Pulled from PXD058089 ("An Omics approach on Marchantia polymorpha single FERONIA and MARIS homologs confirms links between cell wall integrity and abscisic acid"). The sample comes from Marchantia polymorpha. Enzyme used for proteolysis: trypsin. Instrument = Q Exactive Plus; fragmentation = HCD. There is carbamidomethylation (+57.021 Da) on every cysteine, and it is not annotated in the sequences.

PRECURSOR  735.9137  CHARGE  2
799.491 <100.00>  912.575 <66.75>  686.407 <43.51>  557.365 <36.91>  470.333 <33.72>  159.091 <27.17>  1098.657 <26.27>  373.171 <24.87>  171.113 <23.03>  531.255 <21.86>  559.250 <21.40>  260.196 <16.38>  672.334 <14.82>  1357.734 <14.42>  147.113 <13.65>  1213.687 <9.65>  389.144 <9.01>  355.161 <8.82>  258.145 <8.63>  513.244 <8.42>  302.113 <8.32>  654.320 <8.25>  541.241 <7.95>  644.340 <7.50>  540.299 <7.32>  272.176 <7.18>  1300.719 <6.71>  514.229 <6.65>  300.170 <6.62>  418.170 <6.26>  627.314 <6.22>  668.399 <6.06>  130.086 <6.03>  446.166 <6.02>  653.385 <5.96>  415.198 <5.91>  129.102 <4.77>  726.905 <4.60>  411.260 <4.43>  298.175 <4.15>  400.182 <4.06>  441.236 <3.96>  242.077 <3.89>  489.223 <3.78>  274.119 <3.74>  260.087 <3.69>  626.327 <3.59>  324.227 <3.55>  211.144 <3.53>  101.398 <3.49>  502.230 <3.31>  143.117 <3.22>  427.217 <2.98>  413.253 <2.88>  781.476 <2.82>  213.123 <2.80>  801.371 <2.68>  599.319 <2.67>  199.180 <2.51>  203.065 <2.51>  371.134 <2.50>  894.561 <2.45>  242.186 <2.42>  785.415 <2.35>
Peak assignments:
- 147.113: y1 +K
- 260.196: y2 +L
- 470.333: y4 +PI
- 557.365: y5 +S
- 686.407: y6 +E
- 799.491: y7 +L
- 912.575: y8 +L
- 1098.657: y9 +W
- 1213.687: y10 +D
- 1300.719: y11 +S
- 1357.734: y12 +G
- 171.113: b2 +LG
- 258.145: b3 +S
- 373.171: b4 +D
- 559.250: b5 +W
- 672.334: b6 +L
- 785.415: b7 +L
- 129.102: y1-H2O
- 130.086: y1-NH3
- 242.186: y2-H2O
- 668.399: y6-H2O
- 781.476: y7-H2O
- 894.561: y8-H2O
- 355.161: b4-H2O
- 541.241: b5-H2O
- 654.320: b6-H2O
- 143.117: a2
- 531.255: a5
- 644.340: a6
- 726.905: p-H2O^2
- 203.065: internal SD
- 211.144: internal PI
- 242.077: internal GSD-H2O
- 260.087: internal GSD
- 272.176: internal WL-CO
- 274.119: internal DW-CO
- 298.175: internal SPI
- 300.170: internal WL
- 302.113: internal DW
- 324.227: internal PIL
- 371.134: internal SDW-H2O
- 389.144: internal SDW
- 411.260: internal SPIL
- 413.253: internal WLL
- 415.198: internal DWL
- 427.217: internal LESP
- 446.166: internal GSDW
- 502.230: internal SDWL
- 159.091: imm(W)
Possible sequences:
1. LGSDWLLESPILK: 99%
PTMs: none
Calculated monoisotopic mass: 1469.8130 Da
Error: -0.1 ppm
Explained intensity: 90%
Neutral mass: 1469.813 Da
Order not shown by the fragments: P10-I11